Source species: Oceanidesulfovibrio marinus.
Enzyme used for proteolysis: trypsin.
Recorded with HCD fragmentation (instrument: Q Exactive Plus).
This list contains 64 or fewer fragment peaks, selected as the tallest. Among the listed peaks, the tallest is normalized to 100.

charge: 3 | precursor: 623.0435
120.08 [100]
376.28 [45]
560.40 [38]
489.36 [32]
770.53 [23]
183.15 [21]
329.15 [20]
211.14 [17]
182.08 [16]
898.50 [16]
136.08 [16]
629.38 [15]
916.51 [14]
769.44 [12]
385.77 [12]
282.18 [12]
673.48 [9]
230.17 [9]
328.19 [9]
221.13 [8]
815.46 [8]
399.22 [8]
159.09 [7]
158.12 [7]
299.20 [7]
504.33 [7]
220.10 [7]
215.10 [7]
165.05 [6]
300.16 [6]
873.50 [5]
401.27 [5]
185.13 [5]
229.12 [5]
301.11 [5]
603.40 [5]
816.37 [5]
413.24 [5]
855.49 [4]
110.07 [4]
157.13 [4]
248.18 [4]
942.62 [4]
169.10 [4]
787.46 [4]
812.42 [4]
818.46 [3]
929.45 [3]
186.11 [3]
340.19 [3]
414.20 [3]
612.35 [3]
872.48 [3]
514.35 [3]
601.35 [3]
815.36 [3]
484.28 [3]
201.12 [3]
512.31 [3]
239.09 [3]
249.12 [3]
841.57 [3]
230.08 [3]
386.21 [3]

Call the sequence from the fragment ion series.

The precursor's neutral mass is 1866.109 Da, given m/z 623.0435 and charge 3+.

y fragments, read from the C-terminus, starting with one water and one proton (19.018):
y1 376.28: +357.26 = K(+229.16)
y2 489.36: +113.08 = L/I
y3 560.40: +71.04 = A
y4 673.48: +113.08 = L/I
y5 770.53: +97.05 = P
y6 841.57: +71.04 = A
y7 942.62: +101.05 = T
Whole peptide (MH+) minus the last y ion: 924.50 = an unassigned stretch

With a proton (1.007) as the starting point, the b ladder from the N-terminus reads:
b2 215.10: +214.09 = possibly D + V (order not shown)
b3 328.19: +113.09 = L/I
b4 399.22: +71.03 = A
b5 512.31: +113.09 = L/I
b(n) 812.42: +300.11 = possibly H + Y, or N + W (order not shown)

Between the cleavages of b 812.42 and y 942.62, by the precursor mass: 113.08 = L/I

These steps get as far as <214.09>LAL<300.11>LTAPLALK(tmt), leaving the gaps open. Leu and Ile weigh the same, so both are written L.

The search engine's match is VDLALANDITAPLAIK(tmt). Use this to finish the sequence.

The gap of 214.09 is VD, calculated 214.095.
The gap of 300.11 is AND, calculated 300.107.
The whole peptide comes to 1866.103 Da, against 1866.109 measured.

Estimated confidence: almost certain, 99%
What each peak is: [(376.28, "y1"), (560.40, "y3"), (489.36, "y2"), (770.53, "y5"), (385.77, "y5^2"), (282.18, "int APL"), (673.48, "y4"), (230.17, "whole tag"), (328.19, "b3"), (399.22, "b4"), (215.10, "b2"), (300.16, "int DLA"), (301.11, "int AND"), (413.24, "int DLAL"), (942.62, "y7"), (812.42, "b8"), (414.20, "int LAND"), (512.31, "b5"), (841.57, "y6")]